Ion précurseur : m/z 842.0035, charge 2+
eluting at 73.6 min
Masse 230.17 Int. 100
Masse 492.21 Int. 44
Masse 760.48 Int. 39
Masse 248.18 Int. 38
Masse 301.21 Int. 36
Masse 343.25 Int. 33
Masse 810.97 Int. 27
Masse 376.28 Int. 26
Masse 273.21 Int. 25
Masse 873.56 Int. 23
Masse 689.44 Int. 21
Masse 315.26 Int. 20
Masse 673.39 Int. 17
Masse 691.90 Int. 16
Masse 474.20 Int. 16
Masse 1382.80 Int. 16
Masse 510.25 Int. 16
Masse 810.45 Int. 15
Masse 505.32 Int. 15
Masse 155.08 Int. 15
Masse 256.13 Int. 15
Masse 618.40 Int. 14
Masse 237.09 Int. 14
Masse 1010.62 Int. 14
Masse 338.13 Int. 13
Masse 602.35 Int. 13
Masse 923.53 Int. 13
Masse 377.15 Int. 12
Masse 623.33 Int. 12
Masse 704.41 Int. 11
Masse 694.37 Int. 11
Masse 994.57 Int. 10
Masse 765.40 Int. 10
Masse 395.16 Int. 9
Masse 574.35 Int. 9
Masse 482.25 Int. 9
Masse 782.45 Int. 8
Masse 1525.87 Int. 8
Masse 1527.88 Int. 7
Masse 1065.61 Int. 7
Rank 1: (+229.16)-APGFAHLAALEK(+229.16)
Match confidence: 0.99
Modifications: a TMT 6/10/11-plex tag on the N-terminus and a TMT 6/10/11-plex tag on K12; Monoisotopic mass: 1681.9921 Da; Precursor error: +0.2 ppm; Bond coverage: 9 of 11; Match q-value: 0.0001; Precursor neutral mass: 1681.992 Da; Stretches of unproven order: P2-F4
Peak labels: whole tag (230.17), y5 (760.48), b1 (301.21), y1 (376.28), a1 (273.21), y6 (873.56), y4 (689.44), b5 (673.39), y11^2+ (691.90), y11 (1382.80), internal PGFAH (510.25), b6 (810.45), y2 (505.32), internal PG (155.08), y3 (618.40), y7 (1010.62), b4 (602.35), b7 (923.53), internal PGFAHL (623.33), b8 (994.57), a4 (574.35), a6 (782.45), b9 (1065.61)

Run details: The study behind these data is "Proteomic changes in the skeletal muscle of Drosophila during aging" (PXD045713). Species: Drosophila melanogaster. Sample conditions: run type: fraction series; strain: w1118; material: thorax (skeletal muscle), male; mixed conditions: age 1 week and 8 weeks; fraction: 6. Cleavage enzyme: trypsin. Spectra were recorded on Orbitrap Fusion using HCD fragmentation.